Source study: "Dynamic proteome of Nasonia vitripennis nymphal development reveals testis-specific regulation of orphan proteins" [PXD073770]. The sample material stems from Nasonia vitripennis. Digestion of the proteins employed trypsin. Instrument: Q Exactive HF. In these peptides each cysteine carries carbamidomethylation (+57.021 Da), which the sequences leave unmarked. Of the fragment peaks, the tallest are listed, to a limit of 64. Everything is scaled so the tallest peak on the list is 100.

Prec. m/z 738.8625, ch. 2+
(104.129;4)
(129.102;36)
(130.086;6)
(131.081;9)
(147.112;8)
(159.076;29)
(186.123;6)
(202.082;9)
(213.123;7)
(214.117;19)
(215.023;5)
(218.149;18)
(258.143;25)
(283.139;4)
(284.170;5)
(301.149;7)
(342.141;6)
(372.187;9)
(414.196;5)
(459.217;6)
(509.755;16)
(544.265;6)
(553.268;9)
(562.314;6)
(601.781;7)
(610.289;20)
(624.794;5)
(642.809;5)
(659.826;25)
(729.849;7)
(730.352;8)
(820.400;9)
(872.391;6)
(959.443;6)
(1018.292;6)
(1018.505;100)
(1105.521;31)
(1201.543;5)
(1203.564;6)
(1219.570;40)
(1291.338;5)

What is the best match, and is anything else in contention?
- SAVNSPTEESKEAK: near certain, 99%

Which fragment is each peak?
y1-H2O 129.102; y1-NH3 130.086; a2 131.081; y1 147.112; b2 159.076; int(VN-CO) 186.123; int(NS) 202.082; int(VN) 214.117; y2 218.149; b3 258.143; int(VNS-H2O) 283.139; int(VNS) 301.149; b4 372.187; b5 459.217; y9^2 509.755; y10-H2O^2 544.265; y10^2 553.268; y5 562.314; y11-NH3^2 601.781; y11^2 610.289; y12^2 659.826; prec-H2O^2 729.849; prec-NH3^2 730.352; y7 820.400; y9 1018.505; y10 1105.521; y11-H2O 1201.543; y11 1219.570